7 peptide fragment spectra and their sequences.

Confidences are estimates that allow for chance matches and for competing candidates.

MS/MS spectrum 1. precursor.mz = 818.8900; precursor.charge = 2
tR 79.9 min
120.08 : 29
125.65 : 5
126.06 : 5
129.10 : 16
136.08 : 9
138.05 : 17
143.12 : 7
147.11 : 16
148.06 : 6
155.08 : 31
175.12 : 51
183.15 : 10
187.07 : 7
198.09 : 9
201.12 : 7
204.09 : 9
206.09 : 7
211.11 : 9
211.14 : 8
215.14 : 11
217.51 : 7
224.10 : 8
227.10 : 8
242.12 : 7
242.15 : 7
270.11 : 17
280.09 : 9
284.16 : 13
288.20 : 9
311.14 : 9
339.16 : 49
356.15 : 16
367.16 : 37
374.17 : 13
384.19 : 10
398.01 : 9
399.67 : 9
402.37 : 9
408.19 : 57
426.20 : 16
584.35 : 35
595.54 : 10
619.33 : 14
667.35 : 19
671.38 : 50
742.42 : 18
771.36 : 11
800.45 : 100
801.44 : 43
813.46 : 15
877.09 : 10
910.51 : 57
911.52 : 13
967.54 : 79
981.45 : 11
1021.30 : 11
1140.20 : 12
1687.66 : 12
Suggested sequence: (carb)-MEPGPDGPAASGPAAIR (99%)
What each peak is: 175.12 -> y1 +R; 288.20 -> y2 +I; 584.35 -> y6; 671.38 -> y7 +S; 742.42 -> y8 +A; 813.46 -> y9 +A; 910.51 -> y10 +P; 967.54 -> y11 +G; 667.35 -> y15^2+; 224.10 -> int SGP-H2O; 242.12 -> int SGP; 270.11 -> int GPD; 367.16 -> int PGPD; 384.19 -> int PAASG

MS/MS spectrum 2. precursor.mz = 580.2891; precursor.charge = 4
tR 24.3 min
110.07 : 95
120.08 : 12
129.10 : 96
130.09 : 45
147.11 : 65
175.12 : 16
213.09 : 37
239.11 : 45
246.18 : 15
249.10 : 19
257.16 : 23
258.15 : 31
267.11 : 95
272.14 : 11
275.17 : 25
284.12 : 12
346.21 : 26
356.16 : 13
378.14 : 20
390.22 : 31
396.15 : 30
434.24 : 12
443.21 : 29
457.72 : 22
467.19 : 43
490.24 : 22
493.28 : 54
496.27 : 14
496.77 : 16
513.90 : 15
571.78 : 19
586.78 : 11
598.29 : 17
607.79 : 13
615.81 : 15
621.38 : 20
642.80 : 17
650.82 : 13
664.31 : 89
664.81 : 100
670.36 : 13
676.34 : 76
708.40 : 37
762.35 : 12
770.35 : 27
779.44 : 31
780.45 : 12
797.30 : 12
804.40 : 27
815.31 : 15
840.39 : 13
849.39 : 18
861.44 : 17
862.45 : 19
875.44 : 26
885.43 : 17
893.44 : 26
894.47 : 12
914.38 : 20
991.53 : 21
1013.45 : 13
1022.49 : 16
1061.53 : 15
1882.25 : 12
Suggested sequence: HEEAPGHRPTTNPN(deam)ASKFAQK (99%)
What each peak is: 147.11 -> y1 +K; 275.17 -> y2 +Q; 346.21 -> y3 +A; 493.28 -> y4 +F; 621.38 -> y5 +K; 708.40 -> y6 +S; 779.44 -> y7 +A; 390.22 -> y7^2+; 894.47 -> y8 +N(deam); 991.53 -> y9 +P; 496.27 -> y9^2+; 267.11 -> b2 +HE; 396.15 -> b3 +E; 467.19 -> b4 +A; 457.72 -> b8^2+; 664.31 -> b12^2+; 443.21 -> b12^3+; 770.35 -> b14^2+ +PN(deam); 513.90 -> b14^3+; 849.39 -> b16^2+ +AS; 1022.49 -> b19^2+ +KFA; 129.10 -> y1-H2O; 130.09 -> y1-NH3; 257.16 -> y2-H2O; 258.15 -> y2-NH3; 249.10 -> b2-H2O; 378.14 -> b3-H2O; 598.29 -> b11-H2O^2+; 840.39 -> b16-H2O^2+; 239.11 -> a2; 213.09 -> int PN(deam); 284.12 -> int PN(deam)A; 434.24 -> int ASKF; 110.07 -> imm H; 120.08 -> imm F; 496.77 -> y9^2+ M+1; 664.81 -> b12^2+ M+1

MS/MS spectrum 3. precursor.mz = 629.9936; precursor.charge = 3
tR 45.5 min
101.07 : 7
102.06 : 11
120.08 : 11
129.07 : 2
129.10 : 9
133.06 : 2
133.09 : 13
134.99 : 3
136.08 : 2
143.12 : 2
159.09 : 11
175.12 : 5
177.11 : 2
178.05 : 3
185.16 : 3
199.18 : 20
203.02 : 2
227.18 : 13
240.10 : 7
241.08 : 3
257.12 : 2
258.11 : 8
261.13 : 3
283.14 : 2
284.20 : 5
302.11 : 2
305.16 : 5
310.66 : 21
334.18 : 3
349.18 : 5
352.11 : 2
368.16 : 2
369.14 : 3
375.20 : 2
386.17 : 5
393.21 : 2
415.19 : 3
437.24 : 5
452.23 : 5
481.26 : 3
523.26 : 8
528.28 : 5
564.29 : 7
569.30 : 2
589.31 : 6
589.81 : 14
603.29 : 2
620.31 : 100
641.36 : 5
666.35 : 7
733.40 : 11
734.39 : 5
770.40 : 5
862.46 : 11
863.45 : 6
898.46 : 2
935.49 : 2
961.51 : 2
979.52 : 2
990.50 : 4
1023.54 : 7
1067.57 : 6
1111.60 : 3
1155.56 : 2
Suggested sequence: LLWDLEQQELPANYR (99%)
What each peak is: 175.12 -> y1 +R; 452.23 -> y3 +NY; 523.26 -> y4 +A; 620.31 -> y5 +P; 310.66 -> y5^2+; 733.40 -> y6 +L; 990.50 -> y8 +QE; 227.18 -> b2 +LL; 528.28 -> b4 +WD; 641.36 -> b5 +L; 770.40 -> b6 +E; 898.46 -> b7 +Q; 1155.56 -> b9 +QE; 603.29 -> y5-NH3; 199.18 -> a2; 240.10 -> int EQ-H2O; 257.12 -> int QQ; 258.11 -> int EQ; 283.14 -> int PAN; 302.11 -> int WD; 368.16 -> int EQQ-H2O; 386.17 -> int EQQ; 415.19 -> int LWD; 101.07 -> imm Q; 102.06 -> imm E; 136.08 -> imm Y; 159.09 -> imm W

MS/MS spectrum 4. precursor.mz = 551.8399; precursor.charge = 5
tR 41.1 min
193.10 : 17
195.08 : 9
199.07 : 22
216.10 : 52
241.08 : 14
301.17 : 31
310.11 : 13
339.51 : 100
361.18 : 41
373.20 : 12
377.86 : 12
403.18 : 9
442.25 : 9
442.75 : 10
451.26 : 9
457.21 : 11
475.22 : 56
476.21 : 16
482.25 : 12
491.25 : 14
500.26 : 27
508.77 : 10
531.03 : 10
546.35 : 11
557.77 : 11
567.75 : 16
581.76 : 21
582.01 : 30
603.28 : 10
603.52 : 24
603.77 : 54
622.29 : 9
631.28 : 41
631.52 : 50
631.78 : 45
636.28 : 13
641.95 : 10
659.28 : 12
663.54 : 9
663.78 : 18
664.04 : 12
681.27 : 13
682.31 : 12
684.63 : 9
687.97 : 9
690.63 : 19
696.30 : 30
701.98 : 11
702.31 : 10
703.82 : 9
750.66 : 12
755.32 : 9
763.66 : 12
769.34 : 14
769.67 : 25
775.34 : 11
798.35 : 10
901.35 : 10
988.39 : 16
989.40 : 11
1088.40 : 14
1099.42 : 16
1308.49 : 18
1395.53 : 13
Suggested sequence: SQESGYYDRMDYEDDRLRDGER (90%)
What each peak is: 361.18 -> y3 +GER; 476.21 -> y4 +D; 373.20 -> y6^2+ +LR; 451.26 -> y7^2+ +R; 301.17 -> y7^3+; 508.77 -> y8^2+ +D; 339.51 -> y8^3+; 377.86 -> y9^3+ +D; 475.22 -> y11^3+ +YE; 701.98 -> y16^3+; 775.34 -> y18^3+ +GY; 216.10 -> b2 +SQ; 442.25 -> y7-H2O^2+; 442.75 -> y7-NH3^2+; 500.26 -> y8-NH3^2+; 557.77 -> y9-NH3^2+; 622.29 -> y10-NH3^2+; 703.82 -> y11-NH3^2+; 199.07 -> b2-NH3; 403.18 -> int DRM

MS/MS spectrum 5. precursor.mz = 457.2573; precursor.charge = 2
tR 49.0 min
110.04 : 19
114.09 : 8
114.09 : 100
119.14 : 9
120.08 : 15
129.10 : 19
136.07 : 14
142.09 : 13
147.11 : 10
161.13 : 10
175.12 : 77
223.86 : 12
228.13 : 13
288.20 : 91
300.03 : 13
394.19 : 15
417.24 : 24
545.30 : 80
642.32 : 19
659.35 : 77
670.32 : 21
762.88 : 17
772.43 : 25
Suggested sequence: (ac)-VLNQELR (99%)
What each peak is: 175.12 -> y1 +R; 288.20 -> y2 +L; 417.24 -> y3 +E; 545.30 -> y4 +Q; 659.35 -> y5 +N; 772.43 -> y6 +L; 142.09 -> b1 +(ac)-V; 642.32 -> y5-NH3; 114.09 -> a1; 228.13 -> int LN

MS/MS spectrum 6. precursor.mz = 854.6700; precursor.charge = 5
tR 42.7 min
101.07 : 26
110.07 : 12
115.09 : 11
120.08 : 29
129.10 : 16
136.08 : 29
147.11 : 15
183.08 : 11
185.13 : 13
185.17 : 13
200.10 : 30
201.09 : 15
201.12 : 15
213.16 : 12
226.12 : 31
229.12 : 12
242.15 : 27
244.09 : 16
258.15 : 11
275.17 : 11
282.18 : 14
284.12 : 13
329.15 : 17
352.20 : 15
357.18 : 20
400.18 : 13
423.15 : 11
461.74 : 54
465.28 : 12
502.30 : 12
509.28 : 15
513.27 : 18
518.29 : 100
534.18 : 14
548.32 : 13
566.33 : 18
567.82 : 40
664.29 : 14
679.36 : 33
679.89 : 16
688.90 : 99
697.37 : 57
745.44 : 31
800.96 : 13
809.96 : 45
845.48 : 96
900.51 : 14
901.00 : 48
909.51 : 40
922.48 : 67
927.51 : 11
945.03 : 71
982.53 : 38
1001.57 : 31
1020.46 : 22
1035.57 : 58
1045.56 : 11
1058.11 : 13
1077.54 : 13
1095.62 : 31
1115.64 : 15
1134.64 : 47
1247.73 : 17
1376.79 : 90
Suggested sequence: TIHLTMPQLVLQGSYDLQDLLAQAELPAILHTELNLQK isolated at M+1 (90%)
What each peak is: 147.11 -> y1 +K; 275.17 -> y2 +Q; 502.30 -> y4 +NL; 845.48 -> y7 +TEL; 982.53 -> y8 +H; 1095.62 -> y9 +L; 548.32 -> y9^2+; 1376.79 -> y12 +PAI; 688.90 -> y12^2+; 745.44 -> y13^2+ +L; 809.96 -> y14^2+ +E; 909.51 -> y16^2+ +QA; 945.03 -> y17^2+ +A; 1001.57 -> y18^2+ +L; 1058.11 -> y19^2+ +L; 1115.64 -> y20^2+ +D; 1045.56 -> y28^3+; 352.20 -> b3 +TIH; 465.28 -> b4 +L; 566.33 -> b5 +T; 697.37 -> b6 +M; 922.48 -> b8 +PQ; 461.74 -> b8^2+; 1035.57 -> b9 +L; 518.29 -> b9^2+; 1134.64 -> b10 +V; 567.82 -> b10^2+; 1247.73 -> b11 +L; 1077.54 -> b19^2+; 129.10 -> y1-H2O; 258.15 -> y2-NH3; 800.96 -> y14-H2O^2+; 900.51 -> y16-H2O^2+; 901.00 -> y16-NH3^2+; 679.36 -> b6-H2O; 509.28 -> b9-H2O^2+; 183.08 -> int AE-H2O; 185.13 -> int LA; 185.17 -> int LV-CO; 200.10 -> int AQ; 201.09 -> int AE; 201.12 -> int DL-CO; 213.16 -> int LV; 226.12 -> int PQ; 229.12 -> int DL; 242.15 -> int QL; 244.09 -> int QD; 282.18 -> int LPA; 329.15 -> int QAE; 357.18 -> int DLQ; 400.18 -> int AQAE; 423.15 -> int GSYD; 101.07 -> imm Q; 110.07 -> imm H; 136.08 -> imm Y

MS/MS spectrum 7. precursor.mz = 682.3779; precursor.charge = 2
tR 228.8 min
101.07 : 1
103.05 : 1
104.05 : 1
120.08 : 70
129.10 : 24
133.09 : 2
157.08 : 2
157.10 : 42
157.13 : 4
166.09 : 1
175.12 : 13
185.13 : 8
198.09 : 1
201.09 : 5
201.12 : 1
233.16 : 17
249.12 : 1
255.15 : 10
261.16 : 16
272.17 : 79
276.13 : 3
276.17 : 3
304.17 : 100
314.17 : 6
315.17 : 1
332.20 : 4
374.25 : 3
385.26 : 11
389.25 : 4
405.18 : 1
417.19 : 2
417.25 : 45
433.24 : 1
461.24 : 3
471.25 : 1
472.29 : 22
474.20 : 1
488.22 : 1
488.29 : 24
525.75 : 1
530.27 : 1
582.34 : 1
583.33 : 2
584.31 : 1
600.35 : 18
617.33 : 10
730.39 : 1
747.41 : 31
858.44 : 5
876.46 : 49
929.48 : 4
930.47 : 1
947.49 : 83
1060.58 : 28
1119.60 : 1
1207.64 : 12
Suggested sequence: (carb)-LFLAEFQSIPR (90%)
What each peak is: 175.12 -> y1 +R; 272.17 -> y2 +P; 385.26 -> y3 +I; 472.29 -> y4 +S; 600.35 -> y5 +Q; 747.41 -> y6 +F; 876.46 -> y7 +E; 947.49 -> y8 +A; 1060.58 -> y9 +L; 1207.64 -> y10 +F; 157.10 -> b1 +(carb)-L; 304.17 -> b2 +F; 417.25 -> b3 +L; 488.29 -> b4 +A; 617.33 -> b5 +E; 255.15 -> y2-NH3; 582.34 -> y5-H2O; 583.33 -> y5-NH3; 730.39 -> y6-NH3; 858.44 -> y7-H2O; 929.48 -> y8-H2O; 930.47 -> y8-NH3; 129.10 -> a1; 276.17 -> a2; 389.25 -> a3; 157.13 -> int LA-CO; 185.13 -> int LA; 201.09 -> int AE; 201.12 -> int SI; 233.16 -> int FL-CO; 261.16 -> int FL; 276.13 -> int FQ; 314.17 -> int LAE; 332.20 -> int FLA; 405.18 -> int EFQ; 461.24 -> int FLAE; 101.07 -> imm Q; 120.08 -> imm F

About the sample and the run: Sample from Homo sapiens. Protein digestion was performed with trypsin. Fragmentation = HCD.